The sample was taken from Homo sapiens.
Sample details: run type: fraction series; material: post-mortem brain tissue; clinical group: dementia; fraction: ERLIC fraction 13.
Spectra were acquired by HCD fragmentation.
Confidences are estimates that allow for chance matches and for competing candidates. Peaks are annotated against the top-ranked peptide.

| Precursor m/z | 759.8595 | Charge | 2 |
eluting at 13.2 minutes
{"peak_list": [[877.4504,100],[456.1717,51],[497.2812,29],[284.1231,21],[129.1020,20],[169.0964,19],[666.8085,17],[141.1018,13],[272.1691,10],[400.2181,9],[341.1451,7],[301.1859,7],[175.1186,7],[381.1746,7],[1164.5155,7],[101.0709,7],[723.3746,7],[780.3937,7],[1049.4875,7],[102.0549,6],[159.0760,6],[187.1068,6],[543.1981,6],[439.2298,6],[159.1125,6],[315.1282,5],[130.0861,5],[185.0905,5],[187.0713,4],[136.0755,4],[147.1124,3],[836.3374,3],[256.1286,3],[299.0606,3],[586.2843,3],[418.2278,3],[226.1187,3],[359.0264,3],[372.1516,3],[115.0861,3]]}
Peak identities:
y1	175.1186
y2	272.1691
y5	497.2812
y7	723.3746
y8	780.3937
y9	877.4504
y9^2	439.2298
y11	1049.4875
y12	1164.5155
y14^2	666.8085
b2	187.1068
b2-18	169.0964
a2	159.1125
int(AD-28)	159.0760
int(SP)	185.0905
int(AD)	187.0713
int(PGA)	226.1187
int(SPA)	256.1286
int(PAD)	284.1231
int(PADG)	341.1451
int(PGPE)	381.1746
int(PADGD)	456.1717
immonium E	102.0549
Rank 1: VSPADGDPGPEPGAPR (0.99)
PTMs: none
Formula: C64H99N19O24
Theoretical neutral mass: 1517.7110 Da
Error: -4.3 ppm
Intensity explained: 77%
Measured neutral mass: 1517.704 Da